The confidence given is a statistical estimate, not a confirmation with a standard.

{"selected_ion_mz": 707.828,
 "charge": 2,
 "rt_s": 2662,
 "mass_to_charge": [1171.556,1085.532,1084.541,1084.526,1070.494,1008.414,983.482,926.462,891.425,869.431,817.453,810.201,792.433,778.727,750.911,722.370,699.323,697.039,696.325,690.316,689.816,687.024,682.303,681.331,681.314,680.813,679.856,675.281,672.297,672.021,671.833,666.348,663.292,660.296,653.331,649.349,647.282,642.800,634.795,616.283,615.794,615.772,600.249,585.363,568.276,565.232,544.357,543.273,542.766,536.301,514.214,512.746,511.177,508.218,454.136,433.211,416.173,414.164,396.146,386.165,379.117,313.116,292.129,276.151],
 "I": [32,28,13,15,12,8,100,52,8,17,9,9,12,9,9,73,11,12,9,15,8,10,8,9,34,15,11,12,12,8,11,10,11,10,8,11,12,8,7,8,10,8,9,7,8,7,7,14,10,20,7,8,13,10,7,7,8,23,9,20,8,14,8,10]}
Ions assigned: 276.151: y2+ | 313.116: b3-H2O+ | 414.164: b4-H2O+ | 536.301: y4+ | 542.766: y10++ | 634.795: y12-NH3++ | 675.281: b7-H2O+ | 699.323: precursor-NH3++ | 722.370: y6+ | 869.431: y7+ | 926.462: y8+ | 983.482: y9+ | 1008.414: b10-H2O+ | 1084.526: y10+ | 1171.556: y11+
Best hit: ENSTGGFGEFLEK [firm, 99%]
Modifications: none
Chemical formula: C62H91N15O23
Protein: NCS2 family permease (NEF87_001702, A0ABY6HRB6)
Taxon: Candidatus Lokiarchaeum

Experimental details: The sample was obtained from Candidatus Lokiarchaeum ossiferum. Digestion enzyme: trypsin. Data were collected on timsTOF HT.